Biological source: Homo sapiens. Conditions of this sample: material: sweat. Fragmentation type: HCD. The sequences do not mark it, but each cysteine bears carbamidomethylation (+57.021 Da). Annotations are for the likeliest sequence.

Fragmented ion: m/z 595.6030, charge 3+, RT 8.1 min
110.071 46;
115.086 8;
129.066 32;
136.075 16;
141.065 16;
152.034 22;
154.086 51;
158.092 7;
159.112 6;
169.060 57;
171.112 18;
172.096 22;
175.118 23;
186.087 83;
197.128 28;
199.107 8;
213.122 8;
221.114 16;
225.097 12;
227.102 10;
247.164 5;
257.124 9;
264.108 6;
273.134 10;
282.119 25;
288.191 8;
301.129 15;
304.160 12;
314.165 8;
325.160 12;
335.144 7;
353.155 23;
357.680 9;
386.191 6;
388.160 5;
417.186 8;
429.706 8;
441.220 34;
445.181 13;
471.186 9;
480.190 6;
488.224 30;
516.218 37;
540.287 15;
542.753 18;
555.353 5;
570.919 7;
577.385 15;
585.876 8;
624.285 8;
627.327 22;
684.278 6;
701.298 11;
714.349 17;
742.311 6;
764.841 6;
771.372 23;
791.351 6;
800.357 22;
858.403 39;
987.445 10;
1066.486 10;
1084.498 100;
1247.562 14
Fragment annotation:
y1 +R	175.118
y2 +E	304.160
y3 +H	441.220
y3(2+)	221.114
y4 +V	540.287
y5(2+) +S	314.165
y6 +S	714.349
y6(2+)	357.680
y7 +G	771.372
y7(2+)	386.191
y8 +S	858.403
y8(2+)	429.706
y9 +E	987.445
y10 +P	1084.498
y10(2+)	542.753
y11 +Y	1247.562
y11(2+)	624.285
y14(2+) +GSH	764.841
y15(2+) +A	800.357
b2 +GQ	186.087
b3 +A	257.124
b7	701.298
y10-H2O	1066.486
y15-H2O(2+)	791.351
b2-NH3	169.060
b7-NH3	684.278
a2	158.092
internal AG	129.066
internal PE-CO	199.107
internal SH	225.097
internal PE	227.102
internal GSH-H2O	264.108
internal HY-CO	273.134
internal GSH	282.119
internal HY	301.129
internal AGSH	353.155
internal SHY	388.160
internal GSHY	445.181
immonium H	110.071
immonium Y	136.075
Match: GQAGSHYPESGSSVHER, very strong, 99%
Molecular formula: C73H109N25O28
Theoretical neutral mass: 1783.7874 Da
Explained intensity: 69%
Cleavages seen: 13 of 16
Protein match: Filaggrin-2 (FLG2, Q5D862)